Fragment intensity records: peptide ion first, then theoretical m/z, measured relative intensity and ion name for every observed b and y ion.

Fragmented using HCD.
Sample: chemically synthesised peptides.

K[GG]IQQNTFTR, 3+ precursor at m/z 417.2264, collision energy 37
175.119	91	y1
276.167	97	y2
356.229	23	b2
423.235	100	y3
484.288	24	b3
524.283	50	y4
612.346	4	b4
638.326	33	y5
766.384	13	y6
894.443	2	y7

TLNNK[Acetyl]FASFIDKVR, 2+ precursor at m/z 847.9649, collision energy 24
175.119	11	y1
402.282	13	y3
517.309	12	y4
613.330	28	b5
683.878	25	y11^2+
740.899	100	y12^2+
777.462	12	y6
797.441	9	y13^2+
831.436	10	b7
864.494	39	y7
935.531	45	y8
1082.599	68	y9
1252.705	12	y10
1366.748	9	y11
1480.791	10	y12

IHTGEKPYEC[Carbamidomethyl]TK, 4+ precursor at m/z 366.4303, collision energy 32
147.113	51	y1
204.599	6	y3^2+
248.160	53	y2
251.150	100	b2
352.198	19	b3
382.208	5	b7^2+
399.179	11	y6^2+
408.191	67	y3
463.226	5	y7^2+
463.740	15	b8^2+
537.234	20	y4
538.262	13	b5
606.782	4	y10^2+
666.357	9	b6
700.297	16	y5
797.350	33	y6